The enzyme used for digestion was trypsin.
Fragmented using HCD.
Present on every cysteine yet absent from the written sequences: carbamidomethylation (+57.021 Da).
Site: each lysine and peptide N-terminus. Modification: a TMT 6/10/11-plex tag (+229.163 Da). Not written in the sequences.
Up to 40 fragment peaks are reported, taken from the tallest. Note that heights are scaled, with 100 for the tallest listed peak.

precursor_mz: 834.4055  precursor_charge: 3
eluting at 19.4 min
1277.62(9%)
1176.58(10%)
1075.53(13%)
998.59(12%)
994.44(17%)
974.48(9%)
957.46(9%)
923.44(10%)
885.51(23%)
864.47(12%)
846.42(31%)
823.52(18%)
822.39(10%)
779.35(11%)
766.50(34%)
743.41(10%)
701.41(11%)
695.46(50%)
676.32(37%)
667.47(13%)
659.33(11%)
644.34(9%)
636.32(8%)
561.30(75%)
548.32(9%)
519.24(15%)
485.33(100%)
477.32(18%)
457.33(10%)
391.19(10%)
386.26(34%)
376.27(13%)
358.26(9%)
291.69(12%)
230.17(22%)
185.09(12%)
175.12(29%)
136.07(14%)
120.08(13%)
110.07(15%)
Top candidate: CEPYTNLCQEIYSHTK
Probability: 90%
PTMs: only the fixed ones
Share of listed intensity explained: 20%
Order not fixed by the main ion series: C1-E2, P3-Y4, T5-N6, L7-I11, S13-H14
Peaks accounted for:
m/z 110.07: imm H
m/z 136.07: imm Y
m/z 230.17: intact tag
m/z 358.26: y1-H2O+
m/z 376.27: y1+
m/z 477.32: y2+
m/z 519.24: b2+
m/z 701.41: y4+
m/z 779.35: b4+
m/z 864.47: y5+
m/z 994.44: b6+